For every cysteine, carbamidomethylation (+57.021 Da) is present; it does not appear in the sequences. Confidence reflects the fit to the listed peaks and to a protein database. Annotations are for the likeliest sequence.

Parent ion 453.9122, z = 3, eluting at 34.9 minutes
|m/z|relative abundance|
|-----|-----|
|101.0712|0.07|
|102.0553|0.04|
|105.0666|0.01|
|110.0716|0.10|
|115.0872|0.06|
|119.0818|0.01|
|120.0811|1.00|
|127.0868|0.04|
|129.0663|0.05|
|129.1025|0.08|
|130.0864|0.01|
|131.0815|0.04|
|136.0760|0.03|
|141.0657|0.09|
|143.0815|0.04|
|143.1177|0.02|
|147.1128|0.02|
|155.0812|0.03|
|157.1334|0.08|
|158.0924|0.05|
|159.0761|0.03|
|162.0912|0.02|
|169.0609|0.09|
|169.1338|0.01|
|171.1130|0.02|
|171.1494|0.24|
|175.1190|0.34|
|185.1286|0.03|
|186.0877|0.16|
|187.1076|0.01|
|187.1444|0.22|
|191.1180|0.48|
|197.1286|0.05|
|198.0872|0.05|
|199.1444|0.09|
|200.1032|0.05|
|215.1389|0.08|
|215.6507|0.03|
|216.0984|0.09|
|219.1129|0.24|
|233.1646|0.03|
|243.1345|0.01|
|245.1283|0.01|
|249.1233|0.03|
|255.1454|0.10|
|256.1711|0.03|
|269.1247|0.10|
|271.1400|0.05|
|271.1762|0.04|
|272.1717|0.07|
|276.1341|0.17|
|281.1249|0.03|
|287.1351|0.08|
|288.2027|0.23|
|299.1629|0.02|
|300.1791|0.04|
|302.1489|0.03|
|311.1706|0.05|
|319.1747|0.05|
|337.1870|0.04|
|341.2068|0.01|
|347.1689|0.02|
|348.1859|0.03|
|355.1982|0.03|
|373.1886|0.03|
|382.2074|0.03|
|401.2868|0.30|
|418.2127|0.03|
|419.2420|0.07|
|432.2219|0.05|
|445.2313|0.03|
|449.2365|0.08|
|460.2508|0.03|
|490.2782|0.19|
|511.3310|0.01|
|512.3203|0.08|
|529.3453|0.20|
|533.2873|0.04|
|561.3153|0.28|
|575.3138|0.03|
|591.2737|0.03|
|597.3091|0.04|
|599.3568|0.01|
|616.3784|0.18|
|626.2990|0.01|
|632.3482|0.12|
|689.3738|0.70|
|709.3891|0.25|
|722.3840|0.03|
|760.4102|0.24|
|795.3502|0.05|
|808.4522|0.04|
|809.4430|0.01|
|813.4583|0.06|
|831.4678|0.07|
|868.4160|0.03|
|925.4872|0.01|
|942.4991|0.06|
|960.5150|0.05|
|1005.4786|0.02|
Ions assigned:
101.0712 → Q immonium
102.0553 → E immonium
158.0924 → a2
169.0609 → b2-NH3
175.1190 → y1
186.0877 → b2
198.0872 → internal GGT-H2O
216.0984 → internal GGT
269.1247 → b3-H2O
271.1762 → y2-NH3
287.1351 → b3
288.2027 → y2
300.1791 → y5-NH3++
382.2074 → b4-H2O
401.2868 → y3
512.3203 → y4-NH3
529.3453 → y4
599.3568 → y5-NH3
616.3784 → y5
813.4583 → y8-H2O
831.4678 → y8
942.4991 → y9-H2O
960.5150 → y9
Call: ANTIEGGTSQILR 0.99
Modified residues: none
Formula: C56H98N18O21
Share of listed intensity explained: 27%
Bond coverage: 9 of 12
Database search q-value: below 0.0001
Protein: Acyl-CoA dehydrogenase (FRAAL0378, Q0RTP4)
Taxon: Frankia alni
Further peaks fit a co-eluting peptide: FAGAAAFPR (2+, m/z 454.24): b2 219.1129, y2 272.1717, b3 276.1341, b4 347.1689, y3 419.2420, y4 490.2782, y5 561.3153, y6 632.3482, y7 689.3738, y8 760.4102

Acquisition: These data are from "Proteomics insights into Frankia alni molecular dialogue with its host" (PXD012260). Derived from Frankia alni ACN14a. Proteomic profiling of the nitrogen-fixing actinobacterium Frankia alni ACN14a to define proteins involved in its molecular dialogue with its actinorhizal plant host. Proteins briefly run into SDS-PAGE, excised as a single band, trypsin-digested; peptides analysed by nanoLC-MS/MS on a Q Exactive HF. enzyme=trypsin.